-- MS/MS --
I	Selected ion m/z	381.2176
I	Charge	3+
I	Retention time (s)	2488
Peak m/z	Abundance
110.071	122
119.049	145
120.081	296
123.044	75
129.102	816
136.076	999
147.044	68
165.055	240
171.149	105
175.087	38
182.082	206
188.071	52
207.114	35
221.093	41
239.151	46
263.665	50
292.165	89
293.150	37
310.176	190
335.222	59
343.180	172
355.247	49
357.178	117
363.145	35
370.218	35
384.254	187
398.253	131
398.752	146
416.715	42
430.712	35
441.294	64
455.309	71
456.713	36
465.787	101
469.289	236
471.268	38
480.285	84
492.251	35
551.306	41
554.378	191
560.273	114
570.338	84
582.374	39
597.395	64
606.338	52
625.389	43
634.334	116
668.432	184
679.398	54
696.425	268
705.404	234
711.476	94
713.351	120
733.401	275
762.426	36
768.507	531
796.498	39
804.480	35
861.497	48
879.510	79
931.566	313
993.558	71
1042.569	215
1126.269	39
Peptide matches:
  VVRNISYKY [confident]
Modified residues: none; Formula: C53H84N14O14; Error: +1.6 ppm; Share of listed intensity explained: 30%; Cleavages seen: 6 of 8; From protein: Proteasome subunit beta type-9 (PSMB9, P28065); Location: 102-110; Organism: Homo sapiens
Annotation:
y1+: 182.082
y2+: 310.176
y4+: 560.273
y8+: 1042.569
b3+: 355.247
b4+: 469.289
b5+: 582.374
y2-H2O+: 292.165
y2-NH3+: 293.150
a2+: 171.149
a4+: 441.294
a5+: 554.378
internal VRN: 370.218
internal RNIS: 471.268
imm. Y: 136.076

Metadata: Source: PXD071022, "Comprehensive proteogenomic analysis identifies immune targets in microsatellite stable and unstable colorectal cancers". organism=Homo sapiens. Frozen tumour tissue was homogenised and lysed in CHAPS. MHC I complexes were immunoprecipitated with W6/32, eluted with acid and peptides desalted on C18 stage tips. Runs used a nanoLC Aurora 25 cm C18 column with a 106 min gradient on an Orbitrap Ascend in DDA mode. Sample details: material: primary tumor tissue (colon); clinical group: colorectal adenocarcinoma; extract: HLA class I peptides (W6/32 immunoprecipitation). Digestion: none; peptides measured without protease treatment. MS instrument: Orbitrap Ascend.